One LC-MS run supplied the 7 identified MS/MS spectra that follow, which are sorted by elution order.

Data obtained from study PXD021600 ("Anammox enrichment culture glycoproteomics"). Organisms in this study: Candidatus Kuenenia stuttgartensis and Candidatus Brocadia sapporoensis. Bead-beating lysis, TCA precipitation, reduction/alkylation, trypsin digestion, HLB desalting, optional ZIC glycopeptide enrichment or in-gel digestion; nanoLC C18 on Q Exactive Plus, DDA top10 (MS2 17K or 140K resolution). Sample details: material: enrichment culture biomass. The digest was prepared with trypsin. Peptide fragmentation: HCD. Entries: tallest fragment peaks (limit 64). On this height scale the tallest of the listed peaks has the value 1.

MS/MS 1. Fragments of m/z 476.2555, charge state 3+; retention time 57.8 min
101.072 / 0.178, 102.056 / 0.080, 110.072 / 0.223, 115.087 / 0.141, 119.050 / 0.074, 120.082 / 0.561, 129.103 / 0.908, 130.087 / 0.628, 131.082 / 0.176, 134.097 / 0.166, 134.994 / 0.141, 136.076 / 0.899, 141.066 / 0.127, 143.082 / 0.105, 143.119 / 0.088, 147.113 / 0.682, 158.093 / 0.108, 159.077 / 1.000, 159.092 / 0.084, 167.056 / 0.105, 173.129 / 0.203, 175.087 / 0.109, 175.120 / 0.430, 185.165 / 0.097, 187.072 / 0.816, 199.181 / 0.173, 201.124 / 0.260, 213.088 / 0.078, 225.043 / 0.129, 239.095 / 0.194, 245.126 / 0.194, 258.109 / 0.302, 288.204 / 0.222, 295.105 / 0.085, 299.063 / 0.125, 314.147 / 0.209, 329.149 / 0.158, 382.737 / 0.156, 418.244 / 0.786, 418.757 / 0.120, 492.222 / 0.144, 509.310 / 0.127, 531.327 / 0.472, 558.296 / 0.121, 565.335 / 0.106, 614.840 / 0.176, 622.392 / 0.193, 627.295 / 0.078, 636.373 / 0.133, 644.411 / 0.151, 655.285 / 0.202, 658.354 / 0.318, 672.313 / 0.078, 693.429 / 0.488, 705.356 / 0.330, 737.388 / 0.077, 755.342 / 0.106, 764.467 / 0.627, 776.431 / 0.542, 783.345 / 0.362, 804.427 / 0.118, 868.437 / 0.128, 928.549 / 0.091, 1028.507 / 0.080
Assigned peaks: 175.120 (y1+ +R); 418.244 (y4+ +GVS); 531.327 (y5+ +L); 644.411 (y6+ +I); 492.222 (b4+); 655.285 (b5+ +Y); 783.345 (b6+ +Q); 158.093 (y1-NH3+); 245.126 (y2-NH3+); 627.295 (a5+); 101.072 (imm(Q)); 136.076 (imm(Y))
Best match: GRDYYQILGVSR
How sure: very strong, 99%
Precursor mass error: +5.7 ppm; Bond coverage: 6 of 11

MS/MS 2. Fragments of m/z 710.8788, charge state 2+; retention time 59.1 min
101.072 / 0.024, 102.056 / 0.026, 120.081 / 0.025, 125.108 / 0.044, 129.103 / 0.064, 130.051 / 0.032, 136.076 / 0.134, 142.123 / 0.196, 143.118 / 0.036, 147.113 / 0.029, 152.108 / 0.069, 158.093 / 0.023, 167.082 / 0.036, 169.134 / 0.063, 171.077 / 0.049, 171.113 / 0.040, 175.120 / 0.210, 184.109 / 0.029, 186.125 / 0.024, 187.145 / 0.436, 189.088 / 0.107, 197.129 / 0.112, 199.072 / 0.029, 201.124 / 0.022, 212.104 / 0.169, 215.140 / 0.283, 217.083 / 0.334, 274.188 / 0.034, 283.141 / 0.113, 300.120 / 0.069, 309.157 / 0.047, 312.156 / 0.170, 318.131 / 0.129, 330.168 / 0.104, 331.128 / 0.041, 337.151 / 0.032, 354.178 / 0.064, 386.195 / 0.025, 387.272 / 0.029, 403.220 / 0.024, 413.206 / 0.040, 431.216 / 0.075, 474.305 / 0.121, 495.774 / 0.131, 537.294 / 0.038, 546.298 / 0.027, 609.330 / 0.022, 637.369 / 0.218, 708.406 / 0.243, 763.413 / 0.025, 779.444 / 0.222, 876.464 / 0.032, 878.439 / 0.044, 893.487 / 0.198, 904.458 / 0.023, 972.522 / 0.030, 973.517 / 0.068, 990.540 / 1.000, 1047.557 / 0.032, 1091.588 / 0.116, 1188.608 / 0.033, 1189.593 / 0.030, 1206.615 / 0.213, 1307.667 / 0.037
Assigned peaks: 175.120 (y1+ +R); 274.188 (y2+ +V); 387.272 (y3+ +L); 474.305 (y4+ +S); 637.369 (y5+ +Y); 708.406 (y6+ +A); 779.444 (y7+ +A); 893.487 (y8+ +N); 990.540 (y9+ +P); 495.774 (y9++); 1091.588 (y10+ +T); 546.298 (y10++); 1206.615 (y11+ +D); 1307.667 (y12+ +T); 215.140 (b2+ +LT); 330.168 (b3+ +D); 431.216 (b4+ +T); 158.093 (y1-NH3+); 876.464 (y8-NH3+); 972.522 (y9-H2O+); 973.517 (y9-NH3+); 537.294 (y10-H2O++); 1188.608 (y11-H2O+); 1189.593 (y11-NH3+); 197.129 (b2-H2O+); 312.156 (b3-H2O+); 413.206 (b4-H2O+); 187.145 (a2+); 403.220 (a4+); 184.109 (internal PN-CO); 189.088 (internal TD-CO); 199.072 (internal TD-H2O); 201.124 (internal SL); 212.104 (internal PN); 217.083 (internal TD); 283.141 (internal PNA); 300.120 (internal TDT-H2O); 318.131 (internal TDT); 354.178 (internal PNAA); 136.076 (imm(Y))
Best match: LTDTPNAAYSLVR
How sure: very strong, 99%
Precursor mass error: +5.1 ppm; Bond coverage: 12 of 12

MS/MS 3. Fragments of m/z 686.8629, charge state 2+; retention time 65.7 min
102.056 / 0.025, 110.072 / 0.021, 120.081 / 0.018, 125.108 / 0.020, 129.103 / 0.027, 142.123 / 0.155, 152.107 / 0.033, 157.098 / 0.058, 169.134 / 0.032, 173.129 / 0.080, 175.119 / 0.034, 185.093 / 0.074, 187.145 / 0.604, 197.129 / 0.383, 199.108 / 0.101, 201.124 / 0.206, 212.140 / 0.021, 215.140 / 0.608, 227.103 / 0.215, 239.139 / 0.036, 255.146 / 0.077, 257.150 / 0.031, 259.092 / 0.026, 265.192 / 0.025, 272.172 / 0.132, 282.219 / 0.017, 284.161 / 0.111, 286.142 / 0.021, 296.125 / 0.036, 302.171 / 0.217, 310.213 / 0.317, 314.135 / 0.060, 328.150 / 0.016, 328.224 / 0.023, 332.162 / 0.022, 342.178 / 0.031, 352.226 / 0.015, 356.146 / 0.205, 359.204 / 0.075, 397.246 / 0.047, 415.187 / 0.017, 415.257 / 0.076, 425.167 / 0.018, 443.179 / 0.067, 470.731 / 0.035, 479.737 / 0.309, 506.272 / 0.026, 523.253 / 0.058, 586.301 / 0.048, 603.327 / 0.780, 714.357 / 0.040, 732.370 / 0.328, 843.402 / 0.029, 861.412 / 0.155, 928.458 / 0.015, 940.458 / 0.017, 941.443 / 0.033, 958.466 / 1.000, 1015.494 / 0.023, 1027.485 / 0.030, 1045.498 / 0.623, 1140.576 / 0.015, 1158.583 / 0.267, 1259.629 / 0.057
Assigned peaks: 175.119 (y1+ +R); 272.172 (y2+ +P); 359.204 (y3+ +S); 506.272 (y4+ +F); 603.327 (y5+ +P); 732.370 (y6+ +E); 861.412 (y7+ +E); 958.466 (y8+ +P); 479.737 (y8++); 1045.498 (y9+ +S); 523.253 (y9++); 1158.583 (y10+ +I); 1259.629 (y11+ +T); 215.140 (b2+ +IT); 328.224 (b3+ +I); 415.257 (b4+ +S); 255.146 (y2-NH3+); 342.178 (y3-NH3+); 586.301 (y5-NH3+); 714.357 (y6-H2O+); 843.402 (y7-H2O+); 940.458 (y8-H2O+); 941.443 (y8-NH3+); 470.731 (y8-H2O++); 1027.485 (y9-H2O+); 1140.576 (y10-H2O+); 197.129 (b2-H2O+); 310.213 (b3-H2O+); 397.246 (b4-H2O+); 187.145 (a2+); 157.098 (internal SP-CO); 173.129 (internal IS-CO); 185.093 (internal SP); 199.108 (internal PE-CO); 201.124 (internal IS); 227.103 (internal PE); 259.092 (internal EE); 284.161 (internal TIS-H2O); 296.125 (internal SPE-H2O); 302.171 (internal TIS); 314.135 (internal SPE); 332.162 (internal PFS); 356.146 (internal PEE); 443.179 (internal SPEE); 102.056 (imm(E)); 120.081 (imm(F))
Best match: ITISPEEPFSPR
How sure: very strong, 99%
Precursor mass error: +5.7 ppm; Bond coverage: 11 of 11

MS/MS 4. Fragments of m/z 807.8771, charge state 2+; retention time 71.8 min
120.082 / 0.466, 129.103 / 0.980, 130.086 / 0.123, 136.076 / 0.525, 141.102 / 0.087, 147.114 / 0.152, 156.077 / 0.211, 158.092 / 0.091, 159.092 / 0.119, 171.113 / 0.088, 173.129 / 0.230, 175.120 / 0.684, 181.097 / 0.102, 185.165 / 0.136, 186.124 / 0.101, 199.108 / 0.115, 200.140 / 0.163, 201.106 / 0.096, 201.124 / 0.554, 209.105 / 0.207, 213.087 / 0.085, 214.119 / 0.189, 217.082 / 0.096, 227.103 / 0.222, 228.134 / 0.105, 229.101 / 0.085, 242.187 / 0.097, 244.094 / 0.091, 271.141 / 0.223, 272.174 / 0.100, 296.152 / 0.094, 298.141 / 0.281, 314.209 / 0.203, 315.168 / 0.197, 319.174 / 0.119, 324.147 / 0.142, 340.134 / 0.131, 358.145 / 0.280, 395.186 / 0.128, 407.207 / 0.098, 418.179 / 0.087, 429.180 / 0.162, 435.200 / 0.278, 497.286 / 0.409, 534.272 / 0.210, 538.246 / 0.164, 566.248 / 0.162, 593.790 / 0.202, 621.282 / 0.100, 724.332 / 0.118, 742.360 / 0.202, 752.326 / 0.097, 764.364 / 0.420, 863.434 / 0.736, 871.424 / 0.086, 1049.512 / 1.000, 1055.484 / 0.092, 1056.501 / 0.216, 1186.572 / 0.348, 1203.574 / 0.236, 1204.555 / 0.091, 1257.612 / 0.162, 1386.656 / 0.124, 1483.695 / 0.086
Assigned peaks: 175.120 (y1+ +R); 435.200 (y3+ +ME); 534.272 (y4+ +V); 764.364 (y6+ +TE); 863.434 (y7+ +V); 1049.512 (y8+ +W); 1186.572 (y9+ +H); 593.790 (y9++); 1257.612 (y10+ +A); 1386.656 (y11+ +E); 1483.695 (y12+ +P); 742.360 (y12++); 229.101 (b2+ +MP); 358.145 (b3+ +E); 429.180 (b4+ +A); 566.248 (b5+ +H); 752.326 (b6+ +W); 158.092 (y1-NH3+); 418.179 (y3-NH3+); 340.134 (b3-H2O+); 201.106 (a2+); 538.246 (a5+); 173.129 (internal VT-CO); 199.108 (internal PE-CO); 201.124 (internal VT); 209.105 (internal AH); 227.103 (internal PE); 296.152 (internal HW-CO); 298.141 (internal PEA); 324.147 (internal HW); 395.186 (internal AHW); 621.282 (internal PEAHW); 159.092 (imm(W))
Best match: MPEAHWVTEVMER
How sure: very strong, 99%
Precursor mass error: +4.1 ppm; Bond coverage: 10 of 12

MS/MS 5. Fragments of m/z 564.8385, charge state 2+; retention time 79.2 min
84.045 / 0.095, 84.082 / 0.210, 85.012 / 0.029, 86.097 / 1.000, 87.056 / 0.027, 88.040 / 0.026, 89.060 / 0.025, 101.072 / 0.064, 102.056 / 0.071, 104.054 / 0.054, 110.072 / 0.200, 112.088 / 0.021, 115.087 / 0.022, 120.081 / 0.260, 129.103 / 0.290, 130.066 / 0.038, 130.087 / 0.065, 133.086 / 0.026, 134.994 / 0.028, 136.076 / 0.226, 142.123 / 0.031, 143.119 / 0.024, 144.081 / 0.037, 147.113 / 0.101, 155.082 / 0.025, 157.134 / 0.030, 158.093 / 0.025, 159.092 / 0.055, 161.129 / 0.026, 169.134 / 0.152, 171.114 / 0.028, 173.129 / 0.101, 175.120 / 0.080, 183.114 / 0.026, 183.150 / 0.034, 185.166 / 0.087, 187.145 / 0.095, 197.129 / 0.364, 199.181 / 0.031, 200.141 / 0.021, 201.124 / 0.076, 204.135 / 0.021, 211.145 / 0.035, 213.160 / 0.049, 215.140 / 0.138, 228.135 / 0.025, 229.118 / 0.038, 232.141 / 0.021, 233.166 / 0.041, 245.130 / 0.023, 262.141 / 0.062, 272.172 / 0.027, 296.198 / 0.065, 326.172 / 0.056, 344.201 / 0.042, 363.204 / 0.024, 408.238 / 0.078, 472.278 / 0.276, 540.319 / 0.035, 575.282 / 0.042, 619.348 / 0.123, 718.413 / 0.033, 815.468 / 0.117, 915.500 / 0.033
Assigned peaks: 147.113 (y1+ +K); 262.141 (y2+ +D); 472.278 (y4+ +PL); 619.348 (y5+ +F); 718.413 (y6+ +V); 815.468 (y7+ +P); 408.238 (y7++); 215.140 (b2+ +LT); 129.103 (y1-H2O+); 130.087 (y1-NH3+); 197.129 (b2-H2O+); 296.198 (b3-H2O+); 187.145 (a2+); 173.129 (internal TV-CO); 183.114 (internal TV-H2O); 183.150 (internal PL-CO); 201.124 (internal TV); 211.145 (internal PL); 229.118 (internal LD); 245.130 (internal FP); 326.172 (internal PLD); 344.201 (internal PVF); 84.082 (imm(K-NH3)); 86.097 (imm(L/I)); 88.040 (imm(D)); 120.081 (imm(F))
Best match: LTVPVFPLDK
How sure: very strong, 99%
Precursor mass error: +3.0 ppm; Bond coverage: 7 of 9

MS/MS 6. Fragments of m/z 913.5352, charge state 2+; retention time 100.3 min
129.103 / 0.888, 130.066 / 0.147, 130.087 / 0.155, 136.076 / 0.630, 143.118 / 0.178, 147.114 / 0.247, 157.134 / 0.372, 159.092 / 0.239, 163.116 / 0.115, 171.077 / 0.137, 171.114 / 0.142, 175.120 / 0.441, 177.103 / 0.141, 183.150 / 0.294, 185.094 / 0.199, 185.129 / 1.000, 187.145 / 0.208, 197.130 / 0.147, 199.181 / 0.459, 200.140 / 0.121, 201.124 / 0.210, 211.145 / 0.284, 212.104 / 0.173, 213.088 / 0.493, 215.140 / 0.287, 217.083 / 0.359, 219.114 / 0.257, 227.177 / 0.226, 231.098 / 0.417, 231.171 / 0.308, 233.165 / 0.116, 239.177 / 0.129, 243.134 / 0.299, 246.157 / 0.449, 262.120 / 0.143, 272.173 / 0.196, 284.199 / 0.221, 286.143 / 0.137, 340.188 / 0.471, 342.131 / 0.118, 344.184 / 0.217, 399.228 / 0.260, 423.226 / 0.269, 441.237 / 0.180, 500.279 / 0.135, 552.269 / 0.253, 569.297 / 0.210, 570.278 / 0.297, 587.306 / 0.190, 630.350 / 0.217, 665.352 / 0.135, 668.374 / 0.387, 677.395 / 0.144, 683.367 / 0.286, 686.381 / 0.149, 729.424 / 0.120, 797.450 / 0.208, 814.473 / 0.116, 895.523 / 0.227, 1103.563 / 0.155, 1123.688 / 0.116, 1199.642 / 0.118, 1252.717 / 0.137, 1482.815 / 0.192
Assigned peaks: 231.171 (y2+ +IV); 185.129 (b2+ +LA); 284.199 (b3+ +V); 399.228 (b4+ +D); 500.279 (b5+ +T); 587.306 (b6+ +S); 686.381 (b7+ +V); 814.473 (b8+ +K); 1123.688 (b11+ +VPL); 1252.717 (b12+ +E); 677.395 (b13++ +T); 1482.815 (b14+ +E); 569.297 (b6-H2O+); 668.374 (b7-H2O+); 797.450 (b8-NH3+); 895.523 (b9-H2O+); 157.134 (a2+); 286.143 (internal AVD); 340.188 (internal PLE); 344.184 (internal LET); 441.237 (internal PLET); 570.278 (internal PLETE); 683.367 (internal PLETEL)
Best match: LAVDTSVKVPLETELIV
How sure: very strong, 99%
Precursor mass error: +6.0 ppm; Bond coverage: 12 of 16

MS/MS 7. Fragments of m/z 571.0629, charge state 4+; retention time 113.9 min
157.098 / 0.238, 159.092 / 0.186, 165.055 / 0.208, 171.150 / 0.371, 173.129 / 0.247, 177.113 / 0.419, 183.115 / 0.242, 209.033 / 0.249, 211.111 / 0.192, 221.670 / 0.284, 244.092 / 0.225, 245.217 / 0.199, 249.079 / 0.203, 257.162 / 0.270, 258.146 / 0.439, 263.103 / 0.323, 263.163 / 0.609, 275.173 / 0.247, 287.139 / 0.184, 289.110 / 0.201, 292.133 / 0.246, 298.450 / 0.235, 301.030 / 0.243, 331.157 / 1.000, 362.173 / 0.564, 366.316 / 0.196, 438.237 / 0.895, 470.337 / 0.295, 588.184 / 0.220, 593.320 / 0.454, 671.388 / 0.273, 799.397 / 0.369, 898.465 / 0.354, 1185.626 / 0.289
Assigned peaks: 275.173 (y2+ +QK); 438.237 (y3+ +Y); 799.397 (y6+ +DFV); 898.465 (y7+ +V); 671.388 (b6+); 1185.626 (b12+); 593.320 (b12++); 257.162 (y2-H2O+); 258.146 (y2-NH3+); 211.111 (y3-NH3++); 244.092 (internal GGE); 287.139 (internal TAGG); 362.173 (internal VDF)
Best match: RKSEAVVTAGGEVVVDFVYQK
How sure: strong, 90%
Precursor mass error: +4.9 ppm; Bond coverage: 6 of 20